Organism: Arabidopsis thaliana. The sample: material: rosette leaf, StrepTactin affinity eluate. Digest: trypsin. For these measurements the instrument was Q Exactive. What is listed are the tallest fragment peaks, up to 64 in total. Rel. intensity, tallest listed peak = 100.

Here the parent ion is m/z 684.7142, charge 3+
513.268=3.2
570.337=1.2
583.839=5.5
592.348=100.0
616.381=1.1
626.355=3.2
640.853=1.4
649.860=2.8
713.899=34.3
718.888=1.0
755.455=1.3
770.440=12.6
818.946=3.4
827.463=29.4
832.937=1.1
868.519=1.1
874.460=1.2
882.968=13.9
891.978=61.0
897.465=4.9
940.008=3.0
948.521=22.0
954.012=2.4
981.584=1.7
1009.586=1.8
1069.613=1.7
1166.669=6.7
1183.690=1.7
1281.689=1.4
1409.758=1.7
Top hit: [Carbamidomethyl]-VLENLGADPSNIRTQVIR
Confidence: very likely, 85%
Modified residues: carbamidomethylation on the N-terminus; Chemical formula: C87H150N28O29; Error: +4.1 ppm; Explained intensity: 96%; Backbone bonds with an ion: 9 of 17; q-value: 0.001; Precursor neutral mass: 2051.121 Da; Residues the ladder does not order: G6-A7, P9-R13, T14-V16, I17-R18
Explained peaks: y(5) = 616.381, y(10) = 1183.690, y(10)++ = 592.348, y(11)++ = 649.860, y(13)++ = 713.899, y(14)++ = 770.440, y(15)++ = 827.463, y(16)++ = 891.978, y(17)++ = 948.521, b(4) = 513.268, b(5) = 626.355, b(13)++ = 718.888, b(16)++ = 882.968, y(6)-NH3 = 755.455, y(7)-NH3 = 868.519, y(8)-H2O = 981.584, y(9)-NH3 = 1069.613, y(10)-NH3 = 1166.669, y(10)-NH3++ = 583.839, y(11)-NH3 = 1281.689, y(11)-H2O++ = 640.853, y(13)-NH3 = 1409.758, y(15)-NH3++ = 818.946, y(17)-NH3++ = 940.008, b(16)-NH3++ = 874.460